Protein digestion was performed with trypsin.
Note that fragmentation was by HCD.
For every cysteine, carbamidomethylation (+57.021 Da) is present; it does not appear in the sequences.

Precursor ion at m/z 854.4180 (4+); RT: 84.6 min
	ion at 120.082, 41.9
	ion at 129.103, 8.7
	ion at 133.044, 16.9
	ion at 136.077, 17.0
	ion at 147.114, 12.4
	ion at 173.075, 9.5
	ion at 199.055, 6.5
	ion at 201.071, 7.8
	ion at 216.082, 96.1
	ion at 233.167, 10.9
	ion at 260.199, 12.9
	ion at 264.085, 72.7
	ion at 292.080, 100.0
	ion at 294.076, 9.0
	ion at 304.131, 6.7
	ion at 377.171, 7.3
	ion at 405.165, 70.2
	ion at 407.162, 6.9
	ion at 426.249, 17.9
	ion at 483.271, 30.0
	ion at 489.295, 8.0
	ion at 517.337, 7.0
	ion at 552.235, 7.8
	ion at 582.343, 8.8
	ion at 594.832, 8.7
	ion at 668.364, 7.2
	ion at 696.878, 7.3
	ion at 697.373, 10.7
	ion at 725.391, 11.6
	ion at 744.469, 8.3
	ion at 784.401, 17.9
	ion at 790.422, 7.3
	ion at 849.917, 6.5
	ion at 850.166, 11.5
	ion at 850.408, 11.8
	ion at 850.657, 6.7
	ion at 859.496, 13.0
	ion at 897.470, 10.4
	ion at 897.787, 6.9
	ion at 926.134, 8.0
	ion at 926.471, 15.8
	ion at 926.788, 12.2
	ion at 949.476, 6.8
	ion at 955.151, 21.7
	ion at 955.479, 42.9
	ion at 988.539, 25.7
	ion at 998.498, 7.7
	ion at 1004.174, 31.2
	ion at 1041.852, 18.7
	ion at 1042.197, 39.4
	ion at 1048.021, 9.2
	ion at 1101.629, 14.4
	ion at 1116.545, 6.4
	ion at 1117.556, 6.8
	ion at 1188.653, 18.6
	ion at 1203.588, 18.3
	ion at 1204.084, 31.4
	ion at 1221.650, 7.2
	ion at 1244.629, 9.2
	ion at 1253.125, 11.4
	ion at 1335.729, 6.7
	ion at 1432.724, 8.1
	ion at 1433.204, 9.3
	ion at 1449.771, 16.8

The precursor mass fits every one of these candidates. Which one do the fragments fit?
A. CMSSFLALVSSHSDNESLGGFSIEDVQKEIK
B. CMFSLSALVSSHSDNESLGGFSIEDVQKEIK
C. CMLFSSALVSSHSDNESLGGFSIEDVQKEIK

C fits best.

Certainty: 0.99
Assignments: 147.114 is y_1 | 260.199 is y_2 | 517.337 is y_4 | 744.469 is y_6 | 859.496 is y_7 | 988.539 is y_8 | 1101.629 is y_9 | 1188.653 is y_10 | 594.832 is y_10^2 | 1335.729 is y_11 | 668.364 is y_11^2 | 696.878 is y_12^2 | 1449.771 is y_13 | 725.391 is y_13^2 | 1048.021 is y_19^2 | 1116.545 is y_20^2 | 1203.588 is y_22^2 | 1253.125 is y_23^2 | 926.134 is y_26^3 | 955.151 is y_27^3 | 1004.174 is y_28^3 | 1041.852 is y_29^3 | 292.080 is b_2 | 405.165 is b_3 | 552.235 is b_4 | 129.103 is y_1-H2O | 133.044 is a_1 | 264.085 is a_2 | 377.171 is a_3 | 849.917 is precursor-H2O^4 | 850.166 is precursor-NH3^4 | 120.082 is imm F | 926.471 is y_26^3+i | 955.479 is y_27^3+i | 1204.084 is y_22^2+i